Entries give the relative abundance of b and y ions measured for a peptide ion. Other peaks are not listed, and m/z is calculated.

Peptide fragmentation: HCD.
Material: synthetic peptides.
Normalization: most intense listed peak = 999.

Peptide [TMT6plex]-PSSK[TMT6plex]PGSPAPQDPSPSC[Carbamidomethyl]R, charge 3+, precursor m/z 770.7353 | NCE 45
1) 175.1190 [190] y1+
2) 335.1496 [20] y2+
3) 414.2550 [30] b2+
4) 422.1816 [10] y3+
5) 429.7761 [80] b4++
6) 501.2870 [50] b3+
7) 506.8132 [40] b6++
8) 519.2344 [100] y4+
9) 550.3292 [110] b7++
10) 598.8556 [10] b8++
11) 606.2664 [30] y5+
12) 634.3741 [50] b9++
13) 703.3192 [999] y6+
14) 804.4433 [20] b12++
15) 858.5449 [50] b4+
16) 1043.4575 [30] y9+
17) 1099.6511 [20] b7+
18) 1211.5474 [20] y11+
19) 1452.6536 [20] y14+

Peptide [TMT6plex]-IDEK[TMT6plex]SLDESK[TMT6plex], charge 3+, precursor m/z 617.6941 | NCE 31
1) 343.2543 [119] b1+
2) 376.2757 [45] y1+
3) 458.2812 [298] b2+
4) 463.3078 [119] y2+
5) 472.7945 [89] b4++
6) 516.3105 [104] b5++
7) 572.8525 [164] b6++
8) 587.3238 [89] b3+
9) 592.3503 [537] y3+
10) 630.3660 [999] b7++
11) 632.8793 [149] y7++
12) 694.8873 [179] b8++
13) 697.4006 [492] y8++
14) 707.3773 [134] y4+
15) 738.4033 [45] b9++
16) 754.9141 [268] y9++
17) 820.4614 [45] y5+
18) 907.4934 [60] y6+

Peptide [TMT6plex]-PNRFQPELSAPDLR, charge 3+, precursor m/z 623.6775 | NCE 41
1) 175.1190 [290] y1+
2) 288.2030 [999] y2+
3) 299.1871 [50] b3++
4) 372.7213 [20] b4++
5) 436.7506 [60] b5++
6) 441.2659 [30] b2+
7) 485.2770 [20] b6++
8) 500.2827 [30] y4+
9) 549.7983 [180] b7++
10) 571.3198 [20] y5+
11) 597.3670 [20] b3+
12) 606.3403 [90] b8++
13) 649.8564 [140] b9++
14) 658.3519 [70] y6+
15) 685.3749 [50] b10++
16) 744.4354 [30] b4+
17) 771.4359 [70] y7+
18) 791.4148 [80] b12++
19) 872.4940 [40] b5+
20) 900.4785 [30] y8+
21) 997.5313 [100] y9+
22) 1098.5894 [50] b7+
23) 1125.5898 [10] y10+
24) 1211.6735 [10] b8+
25) 1272.6583 [20] y11+
26) 1298.7054 [10] b9+

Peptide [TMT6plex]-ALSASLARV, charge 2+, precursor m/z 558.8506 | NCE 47
1) 118.0863 [30] y1+
2) 274.1874 [100] y2+
3) 301.2073 [789] b1+
4) 345.2245 [60] y3+
5) 414.2914 [420] b2+
6) 458.3085 [50] y4+
7) 500.3111 [90] b8++
8) 501.3234 [490] b3+
9) 545.3406 [50] y5+
10) 572.3605 [659] b4+
11) 616.3777 [60] y6+
12) 659.3926 [999] b5+
13) 703.4097 [130] y7+
14) 772.4766 [160] b6+
15) 816.4938 [110] y8+
16) 843.5137 [130] b7+

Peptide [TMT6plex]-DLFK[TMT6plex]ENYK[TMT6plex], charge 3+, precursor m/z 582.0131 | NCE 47
1) 345.1971 [999] b1+
2) 376.2757 [410] y1+
3) 458.2812 [310] b2+
4) 481.8074 [40] b4++
5) 539.3391 [170] y2+
6) 546.3287 [40] b5++
7) 570.3448 [20] y5++
8) 603.3502 [50] b6++
9) 605.3496 [180] b3+
10) 643.8791 [20] y6++
11) 653.3820 [130] y3+
12) 684.8818 [10] b7++
13) 700.4211 [30] y7++
14) 782.4246 [110] y4+

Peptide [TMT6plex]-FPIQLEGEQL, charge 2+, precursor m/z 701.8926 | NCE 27
1) 260.1605 [430] y2+
2) 377.2386 [180] b1+
3) 446.2245 [40] y4+
4) 575.2672 [50] y5+
5) 587.3754 [370] b3+
6) 715.4340 [999] b4+
7) 816.4098 [50] y7+
8) 828.5181 [569] b5+
9) 957.5607 [839] b6+
10) 1014.5822 [310] b7+
11) 1143.6248 [679] b8+
12) 1271.6833 [60] b9+

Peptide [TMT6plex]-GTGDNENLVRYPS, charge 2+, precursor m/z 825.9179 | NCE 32
1) 203.1026 [320] y2+
2) 287.1917 [180] b1+
3) 366.1660 [180] y3+
4) 388.2393 [120] b2+
5) 445.2608 [60] b3+
6) 522.2671 [150] y4+
7) 560.2878 [979] b4+
8) 621.3355 [110] y5+
9) 643.3386 [999] b10++
10) 674.3307 [130] b5+
11) 724.8702 [410] b11++
12) 734.4196 [40] y6+
13) 773.3966 [150] b12++
14) 803.3733 [290] b6+
15) 848.4625 [300] y7+
16) 917.4162 [300] b7+
17) 977.5051 [40] y8+
18) 1030.5002 [200] b8+
19) 1091.5480 [509] y9+
20) 1129.5687 [110] b9+
21) 1263.5964 [60] y11+
22) 1364.6440 [40] y12+

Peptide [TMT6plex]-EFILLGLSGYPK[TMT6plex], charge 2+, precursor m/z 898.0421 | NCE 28
1) 359.2128 [200] b1+
2) 376.2757 [40] y1+
3) 473.3285 [999] y2+
4) 506.2812 [210] b2+
5) 619.3653 [410] b3+
6) 636.3918 [80] y3+
7) 693.4133 [270] y4+
8) 732.4493 [529] b4+
9) 780.4453 [420] y5+
10) 845.5334 [569] b5+
11) 893.5294 [130] y6+
12) 902.5549 [240] b6+
13) 950.5508 [699] y7+
14) 1015.6389 [270] b7+
15) 1063.6349 [300] y8+
16) 1102.6710 [170] b8+
17) 1159.6924 [100] b9+
18) 1176.7190 [220] y9+
19) 1289.8031 [70] y10+
20) 1322.7557 [300] b10+
21) 1436.8715 [90] y11+

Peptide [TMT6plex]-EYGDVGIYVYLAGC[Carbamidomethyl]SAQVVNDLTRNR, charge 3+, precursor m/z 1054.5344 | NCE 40
1) 175.1190 [210] y1+
2) 273.6590 [20] y4++
3) 289.1619 [90] y2+
4) 330.2010 [290] y5++
5) 359.2128 [300] b1+
6) 387.7145 [20] y6++
7) 444.7359 [20] y7++
8) 445.2630 [30] y3+
9) 494.2701 [60] y8++
10) 522.2761 [100] b2+
11) 543.8044 [20] y9++
12) 546.3107 [20] y4+
13) 579.2976 [50] b3+
14) 643.3522 [80] y11++
15) 659.3947 [190] y5+
16) 686.8682 [20] y12++
17) 694.3245 [659] b4+
18) 766.8835 [20] y13++
19) 774.4217 [20] y6+
20) 793.3929 [210] b5+
21) 795.3943 [70] y14++
22) 830.9128 [30] y15++
23) 850.4144 [999] b6+
24) 887.4548 [40] y16++
25) 888.4646 [30] y7+
26) 963.4985 [919] b7+
27) 968.9865 [40] y17++
28) 987.5330 [40] y8+
29) 1018.5208 [30] y18++
30) 1086.6014 [20] y9+
31) 1100.0524 [30] y19++
32) 1126.5618 [509] b8+
33) 1156.5945 [20] y20++
34) 1185.1051 [40] y21++
35) 1214.6600 [20] y10+
36) 1225.6302 [280] b9+
37) 1234.6394 [130] y22++
38) 1320.6636 [20] y24++
39) 1388.6936 [80] b10+
40) 1402.1952 [20] y25++
41) 1501.7776 [30] b11+

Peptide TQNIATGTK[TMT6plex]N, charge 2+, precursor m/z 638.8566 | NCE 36
1) 230.1135 [909] b2+
2) 344.1565 [460] b3+
3) 490.3187 [160] y2+
4) 591.3663 [100] y3+
5) 648.3878 [430] y4+
6) 749.4355 [659] y5+
7) 820.4726 [999] y6+
8) 933.5566 [170] y7+
9) 1047.5996 [310] y8+

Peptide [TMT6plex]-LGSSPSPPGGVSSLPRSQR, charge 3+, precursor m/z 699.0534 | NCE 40
1) 175.1190 [400] y1+
2) 303.1775 [40] y2+
3) 322.1854 [80] y5++
4) 343.2543 [250] b1+
5) 378.7274 [40] y6++
6) 390.2096 [130] y3+
7) 400.2757 [160] b2+
8) 422.2434 [40] y7++
9) 465.7594 [50] y8++
10) 487.3078 [310] b3+
11) 515.2936 [10] y9++
12) 543.8044 [30] y10++
13) 572.3151 [30] y11++
14) 574.3398 [969] b4+
15) 620.8415 [290] y12++
16) 643.3634 [110] y5+
17) 669.3679 [649] y13++
18) 671.3926 [30] b5+
19) 712.8839 [60] y14++
20) 756.4475 [40] y6+
21) 758.4246 [999] b6+
22) 761.4102 [210] y15++
23) 804.9263 [80] y16++
24) 843.4796 [50] y7+
25) 848.4423 [50] y17++
26) 853.4753 [30] b16++
27) 855.4774 [10] b7+
28) 876.9530 [250] y18++
29) 930.5115 [120] y8+
30) 961.0207 [130] b18++
31) 1009.5516 [20] b9+
32) 1029.5800 [20] y9+
33) 1066.5730 [120] b10+
34) 1086.6014 [50] y10+
35) 1143.6229 [80] y11+
36) 1165.6415 [20] b11+
37) 1240.6757 [210] y12+
38) 1337.7284 [80] y13+
39) 1339.7056 [20] b13+
40) 1424.7605 [20] y14+
41) 1521.8132 [20] y15+

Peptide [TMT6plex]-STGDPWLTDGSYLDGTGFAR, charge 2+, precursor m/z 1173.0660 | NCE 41
1) 175.1190 [200] y1+
2) 246.1561 [30] y2+
3) 317.2022 [190] b1+
4) 393.2245 [20] y3+
5) 418.2499 [90] b2+
6) 450.2459 [50] y4+
7) 475.2714 [100] b3+
8) 551.2936 [20] y5+
9) 590.2983 [999] b4+
10) 608.3151 [839] y6+
11) 687.3511 [60] b5+
12) 723.3420 [40] y7+
13) 836.4261 [10] y8+
14) 873.4304 [80] b6+
15) 986.5145 [30] b7+
16) 999.4894 [20] y9+
17) 1143.5430 [170] y11+
18) 1258.5698 [20] y12+
19) 1359.6176 [20] y13+
20) 1472.7015 [10] y14+
21) 1755.8336 [20] y16+

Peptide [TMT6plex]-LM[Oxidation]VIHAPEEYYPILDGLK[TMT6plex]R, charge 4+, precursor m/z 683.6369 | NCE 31
1) 175.1190 [20] y1+
2) 351.7448 [190] y4++
3) 420.2542 [549] b5++
4) 455.7727 [320] b6++
5) 490.2897 [30] b2+
6) 568.8204 [30] b8++
7) 570.8687 [150] y8++
8) 589.3581 [100] b3+
9) 608.0031 [290] y13+++
10) 631.6822 [80] y14+++
11) 633.3417 [50] b9++
12) 652.4004 [100] y9++
13) 677.3685 [50] y15+++
14) 702.4421 [230] b4+
15) 714.8734 [40] b10++
16) 733.9321 [100] y10++
17) 796.4050 [40] b11++
18) 798.4534 [160] y11++
19) 817.5093 [10] y5+
20) 839.5010 [90] b5+
21) 862.9747 [110] y12++
22) 910.5381 [120] b6+
23) 911.5010 [999] y13++
24) 947.0196 [150] y14++
25) 1015.5289 [70] b15++
26) 1140.7302 [60] y8+
27) 1303.7936 [10] y9+